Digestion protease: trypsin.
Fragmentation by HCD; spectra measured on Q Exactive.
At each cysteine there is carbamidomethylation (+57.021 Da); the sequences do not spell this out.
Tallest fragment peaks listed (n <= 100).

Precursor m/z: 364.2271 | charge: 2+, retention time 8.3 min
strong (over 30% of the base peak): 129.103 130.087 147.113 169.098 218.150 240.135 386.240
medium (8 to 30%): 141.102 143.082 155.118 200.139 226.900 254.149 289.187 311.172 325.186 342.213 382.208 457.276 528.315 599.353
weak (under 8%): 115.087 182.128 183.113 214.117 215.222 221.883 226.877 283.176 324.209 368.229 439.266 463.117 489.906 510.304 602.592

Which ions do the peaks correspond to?
- y1-H2O, 129.103
- y4, 386.240
- internal AAP, 240.135
- y1-NH3, 130.087
- internal AP, 169.098
- y2, 218.150
- y1, 147.113
- internal AAAP, 311.172
- b4, 342.213
- y7, 599.353
- b2, 200.139
- y3, 289.187
- y5, 457.276
- internal AP-CO, 141.102
- y6, 528.315
- internal AA, 143.082
- b3-NH3, 254.149
- b4-NH3, 325.186
- internal AA-CO, 115.087
- b2-NH3, 183.113
- internal AAA, 214.117
- y4-H2O, 368.229
- b5, 439.266
- b6, 510.304
- b2-H2O, 182.128

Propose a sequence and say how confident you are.
KAAAPAAK (prob. 99%)